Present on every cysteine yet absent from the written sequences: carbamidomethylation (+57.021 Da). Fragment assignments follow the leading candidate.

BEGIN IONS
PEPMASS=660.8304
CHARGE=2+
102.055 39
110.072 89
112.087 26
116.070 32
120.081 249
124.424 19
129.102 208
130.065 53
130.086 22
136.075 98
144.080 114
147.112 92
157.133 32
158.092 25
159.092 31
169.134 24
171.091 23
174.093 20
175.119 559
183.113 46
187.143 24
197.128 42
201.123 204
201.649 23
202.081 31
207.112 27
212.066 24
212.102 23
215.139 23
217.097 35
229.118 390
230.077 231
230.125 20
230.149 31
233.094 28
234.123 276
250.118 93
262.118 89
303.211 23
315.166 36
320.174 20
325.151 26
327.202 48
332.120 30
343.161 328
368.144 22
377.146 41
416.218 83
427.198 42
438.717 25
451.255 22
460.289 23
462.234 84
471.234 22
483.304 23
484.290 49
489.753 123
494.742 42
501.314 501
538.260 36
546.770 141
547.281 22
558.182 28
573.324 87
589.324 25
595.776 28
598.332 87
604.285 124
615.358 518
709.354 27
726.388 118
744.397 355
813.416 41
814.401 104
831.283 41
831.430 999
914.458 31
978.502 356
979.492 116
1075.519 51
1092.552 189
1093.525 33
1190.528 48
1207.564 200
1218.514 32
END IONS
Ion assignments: y1 (175.119) | y2 (303.211) | y4 (501.314) | y5 (615.358) | y6 (744.397) | y7 (831.430) | y7++ (416.218) | y8 (978.502) | y8++ (489.753) | y9 (1092.552) | y9++ (546.770) | y10 (1207.564) | y10++ (604.285) | b2 (229.118) | b3 (343.161) | y1-NH3 (158.092) | y4-H2O (483.304) | y4-NH3 (484.290) | y5-NH3 (598.332) | y6-H2O (726.388) | y7-H2O (813.416) | y7-NH3 (814.401) | y9-NH3 (1075.519) | y9-NH3++ (538.260) | y10-NH3 (1190.528) | y10-NH3++ (595.776) | b3-H2O (325.151) | a2 (201.123) | a3 (315.166) | internal DN-CO (202.081) | internal NP (212.102) | internal DN (230.077) | internal TK (230.149) | internal NF-CO (234.123) | internal NF (262.118) | internal PTK (327.202) | internal DNF (377.146) | imm E (102.055) | imm R-NH3 (112.087) | imm F (120.081)
Candidate peptides:
* IDNFSENPTKR - 0.99
Monoisotopic mass: 1319.6470 Da | Share of listed intensity explained: 77% | Protein: Nucleolar protein 56 (NCU06943, Q7S0H3) | Species: Neurospora crassa | Neutral mass: 1319.646 Da

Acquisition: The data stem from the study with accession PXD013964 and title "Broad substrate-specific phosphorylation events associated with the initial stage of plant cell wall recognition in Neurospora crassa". Source organism: Neurospora crassa. Conditions of this sample: strain: FGSC 2489; genotype: wild type; medium: Vogel's salts, pre-grown on 2% sucrose; treatment: glucomannodextrins; dose: 2 mM; time: 2 minute. Proteolysis was carried out with trypsin. Instrument = Q Exactive.